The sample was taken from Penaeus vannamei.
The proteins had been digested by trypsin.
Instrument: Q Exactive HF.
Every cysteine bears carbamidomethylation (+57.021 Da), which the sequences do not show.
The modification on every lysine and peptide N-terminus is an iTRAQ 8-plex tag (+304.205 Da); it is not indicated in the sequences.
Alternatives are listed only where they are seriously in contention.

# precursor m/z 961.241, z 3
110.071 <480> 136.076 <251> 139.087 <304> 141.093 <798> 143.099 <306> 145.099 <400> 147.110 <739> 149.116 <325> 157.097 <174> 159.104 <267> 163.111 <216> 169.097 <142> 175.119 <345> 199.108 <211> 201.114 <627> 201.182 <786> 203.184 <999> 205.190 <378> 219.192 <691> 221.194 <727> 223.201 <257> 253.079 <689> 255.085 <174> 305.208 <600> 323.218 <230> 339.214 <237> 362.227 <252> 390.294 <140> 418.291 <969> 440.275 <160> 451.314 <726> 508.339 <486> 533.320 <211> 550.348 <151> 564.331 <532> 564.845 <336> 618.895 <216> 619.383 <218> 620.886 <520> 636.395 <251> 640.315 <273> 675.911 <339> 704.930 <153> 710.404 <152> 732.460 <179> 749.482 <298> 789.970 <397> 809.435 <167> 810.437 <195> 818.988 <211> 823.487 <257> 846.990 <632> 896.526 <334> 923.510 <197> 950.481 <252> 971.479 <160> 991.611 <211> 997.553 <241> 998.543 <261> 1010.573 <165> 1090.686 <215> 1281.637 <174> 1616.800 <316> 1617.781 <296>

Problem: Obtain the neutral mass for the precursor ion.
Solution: Subtract 1.00728 from the m/z and multiply the result by 3: 2880.701 Da.

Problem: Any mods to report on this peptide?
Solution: Yes. Modification list: deamidation on N6.

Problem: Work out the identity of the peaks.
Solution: 451.31 (y1) | 846.99 (b10^2) | 508.34 (y2) | 789.97 (b9^2) | 675.91 (b7^2) | 896.53 (b11^2) | 749.48 (y4) | 823.49 (y12^2) | 636.40 (y3) | 619.38 (y3-NH3) | 618.90 (b6^2) | 1090.69 (y7) | 991.61 (y6) | 732.46 (b8^2) | 1010.57 (b13^2)

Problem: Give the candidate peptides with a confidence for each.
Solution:
  KIVTAN(+0.98)NLDNVVEIIQGK (prob. 85%)
  anything else (prob. 15%)